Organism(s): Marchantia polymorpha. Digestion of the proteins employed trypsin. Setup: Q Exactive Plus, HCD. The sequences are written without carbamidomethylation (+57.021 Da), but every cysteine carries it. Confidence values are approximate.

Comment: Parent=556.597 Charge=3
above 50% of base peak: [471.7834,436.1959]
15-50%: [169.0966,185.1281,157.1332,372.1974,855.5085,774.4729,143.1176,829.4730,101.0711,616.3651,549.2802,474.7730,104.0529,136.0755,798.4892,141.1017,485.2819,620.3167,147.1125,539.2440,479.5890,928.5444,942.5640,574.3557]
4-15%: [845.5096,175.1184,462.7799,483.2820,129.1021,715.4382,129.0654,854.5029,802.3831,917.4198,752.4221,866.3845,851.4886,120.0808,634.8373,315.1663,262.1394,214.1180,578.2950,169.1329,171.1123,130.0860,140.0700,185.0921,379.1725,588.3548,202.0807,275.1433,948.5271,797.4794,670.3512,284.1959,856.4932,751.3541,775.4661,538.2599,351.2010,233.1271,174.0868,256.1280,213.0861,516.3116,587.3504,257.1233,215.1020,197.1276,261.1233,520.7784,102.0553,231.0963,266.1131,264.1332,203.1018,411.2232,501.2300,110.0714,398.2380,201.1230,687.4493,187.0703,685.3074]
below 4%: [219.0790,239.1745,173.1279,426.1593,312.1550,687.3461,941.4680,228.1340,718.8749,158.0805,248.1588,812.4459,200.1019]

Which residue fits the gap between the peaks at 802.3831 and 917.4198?
The gap equals 115.0367 and corresponds to aspartate (D), which has a residue mass of 115.0269.

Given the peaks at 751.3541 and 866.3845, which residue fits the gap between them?
The step is 115.0304; aspartate (D) has residue mass 115.0269 and matches it.

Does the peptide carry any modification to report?
Yes, report oxidation on M15.

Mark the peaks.
436.1959	y_4
372.1974	y_4-CH4SO
549.2802	y_5
104.0529	imm M
485.2819	y_5-CH4SO
620.3167	y_6
175.1184	y_1
802.3831	b_8
917.4198	b_9
866.3845	y_8
315.1663	b_3
379.1725	y_3
202.0807	b_2
275.1433	y_5^2
751.3541	y_7
174.0868	a_2
102.0553	imm E
501.2300	b_5
685.3074	b_7-H2O

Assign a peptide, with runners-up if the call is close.
NSLGETTVDMAIGGM[Oxidation]R
Confidence in the match: 99%
Likely also present: ALVNVGAELVK [z=2] - y_1 147.1125, b_2 185.1281, b_3 284.1959, b_4 398.2380, y_6 616.3651, y_8 829.4730, y_9 928.5444